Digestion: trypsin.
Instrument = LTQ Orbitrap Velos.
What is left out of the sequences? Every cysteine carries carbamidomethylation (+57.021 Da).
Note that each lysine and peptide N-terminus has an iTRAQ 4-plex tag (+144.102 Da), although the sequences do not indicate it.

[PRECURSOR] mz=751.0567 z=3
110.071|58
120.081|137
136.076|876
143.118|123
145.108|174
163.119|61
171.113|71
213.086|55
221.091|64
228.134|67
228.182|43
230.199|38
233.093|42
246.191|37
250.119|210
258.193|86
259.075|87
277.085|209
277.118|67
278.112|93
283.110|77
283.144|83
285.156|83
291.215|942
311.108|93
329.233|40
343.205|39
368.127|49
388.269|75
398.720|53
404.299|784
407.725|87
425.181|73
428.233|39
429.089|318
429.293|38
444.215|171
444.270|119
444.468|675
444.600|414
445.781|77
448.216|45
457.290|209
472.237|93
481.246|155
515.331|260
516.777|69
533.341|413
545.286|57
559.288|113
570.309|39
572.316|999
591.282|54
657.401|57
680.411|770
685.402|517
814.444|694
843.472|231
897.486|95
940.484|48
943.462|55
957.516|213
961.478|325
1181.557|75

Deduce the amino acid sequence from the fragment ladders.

The precursor at m/z 751.0567 with charge 3+ has a neutral mass of 2250.148 Da.

y series, C-terminal residue first, counted from water plus a proton (19.018):
y1 291.215: +272.197 = K(+144.10)
y2 404.299: +113.084 = L/I
y3 533.341: +129.042 = E
y4 680.411: +147.070 = F
y5 843.472: +163.061 = Y
y6 957.516: +114.044 = N
Taking the last y ion from MH+ leaves 1293.64 = a gap, not read here

The b ions, taken from the N-terminus, build up from a proton (1.007):
b1 258.193: +257.186 = L/I with the terminal +144.10
b2 329.233: +71.040 = A
b3 457.290: +128.057 = Q
b4 572.316: +115.026 = D
b5 685.402: +113.086 = L/I
b6 814.444: +129.042 = E
b7 961.478: +147.034 = M(+15.99)
b9 1181.557: +220.079 = perhaps G + Y (order unknown)

b 1181.557 plus y 957.516 differs from the neutral mass plus two protons by 113.09 = L/I

Reading, N- to C-terminus: LAQDLEM[Oxidation][220.079 Da]LNYFELK (unresolved stretches are given as masses). Read L as L or I.

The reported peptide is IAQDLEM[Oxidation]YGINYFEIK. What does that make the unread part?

- YG: calculated 220.085, observed 220.079
Peptide mass: 2250.149 Da (calculated).

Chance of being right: 99%
Assignments:
ion	m/z
b4	572.316
y1	291.215
Imm-Y	136.076
y2	404.299
y4	680.411
b6	814.444
b5	685.402
y3	533.341
b7	961.478
y3-H2O	515.331
y5	843.472
y6	957.516
int NY-CO	250.119
b3	457.290
int EM[Oxidation]	277.085
whole tag	145.108
Imm-F	120.081
int GI-CO	143.118
b7-CH4SO	897.486
int NY	278.112
int M[Oxidation]Y	311.108
int EM[Oxidation]-H2O	259.075
b1	258.193
int GIN	285.156
int M[Oxidation]Y-CO	283.110
b9	1181.557
int NYF	425.181
int GI	171.113
int FE	277.118
int IN	228.134
int YG	221.091
a5	657.401
b7-H2O	943.462
int M[Oxidation]YG	368.127
y6-NH3	940.484
int YGIN	448.216
b2	329.233
a1	230.199
a3	429.293